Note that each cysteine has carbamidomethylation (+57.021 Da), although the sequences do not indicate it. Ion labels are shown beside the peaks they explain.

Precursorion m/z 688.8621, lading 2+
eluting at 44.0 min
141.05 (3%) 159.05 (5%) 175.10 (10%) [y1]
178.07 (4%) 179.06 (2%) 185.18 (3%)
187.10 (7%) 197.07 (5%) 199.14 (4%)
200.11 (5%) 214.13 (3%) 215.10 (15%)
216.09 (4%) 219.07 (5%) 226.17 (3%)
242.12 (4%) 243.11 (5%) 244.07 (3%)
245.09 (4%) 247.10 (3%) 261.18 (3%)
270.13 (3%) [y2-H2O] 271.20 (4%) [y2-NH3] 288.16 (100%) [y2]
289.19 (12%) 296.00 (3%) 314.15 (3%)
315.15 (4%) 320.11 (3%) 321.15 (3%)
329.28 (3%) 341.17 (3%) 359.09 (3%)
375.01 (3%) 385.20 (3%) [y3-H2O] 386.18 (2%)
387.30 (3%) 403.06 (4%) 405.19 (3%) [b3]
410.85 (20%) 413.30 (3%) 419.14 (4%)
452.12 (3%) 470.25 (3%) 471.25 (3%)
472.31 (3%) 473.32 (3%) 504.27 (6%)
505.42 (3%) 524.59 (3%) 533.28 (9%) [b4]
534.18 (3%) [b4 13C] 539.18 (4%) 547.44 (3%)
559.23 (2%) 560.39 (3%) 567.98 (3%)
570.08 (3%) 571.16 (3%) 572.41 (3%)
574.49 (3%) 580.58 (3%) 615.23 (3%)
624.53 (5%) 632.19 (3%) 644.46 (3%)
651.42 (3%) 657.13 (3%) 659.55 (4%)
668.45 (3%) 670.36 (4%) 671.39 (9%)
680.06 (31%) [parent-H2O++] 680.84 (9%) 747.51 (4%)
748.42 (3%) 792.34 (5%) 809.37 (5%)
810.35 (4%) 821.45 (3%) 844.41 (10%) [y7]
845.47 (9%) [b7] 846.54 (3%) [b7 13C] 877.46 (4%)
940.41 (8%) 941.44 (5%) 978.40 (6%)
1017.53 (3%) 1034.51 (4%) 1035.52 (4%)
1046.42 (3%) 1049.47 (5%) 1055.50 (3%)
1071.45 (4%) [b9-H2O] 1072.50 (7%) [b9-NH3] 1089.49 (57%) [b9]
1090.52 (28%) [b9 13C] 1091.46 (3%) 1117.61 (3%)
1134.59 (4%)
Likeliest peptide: EFKKNTPEDLR (prob. 99%)
Chemical formula: C60H97N17O20
Error: +0.0 ppm
Matched intensity: 45%
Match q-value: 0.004
Protein match: Homeobox protein cut-like 1 (CUX1, P39880)
Residues: 40-50
Order not shown by the fragments: E1-K3, N5-P7, E8-D9

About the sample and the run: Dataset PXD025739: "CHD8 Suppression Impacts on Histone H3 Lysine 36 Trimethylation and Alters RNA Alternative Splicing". Derived from Homo sapiens. Recorded for this sample: strain: iPSC-derived neural progenitor line GM8330-8; material: nuclear fraction; treatment: CHD8 immunoprecipitation (antibody NB100-60417, N-terminal); extract: co-immunoprecipitate, in-gel trypsin digest. enzyme=trypsin. Acquisition details: instrument Orbitrap Fusion, fragmentation HCD. Expect fragment mass errors of up to 0.5 m/z.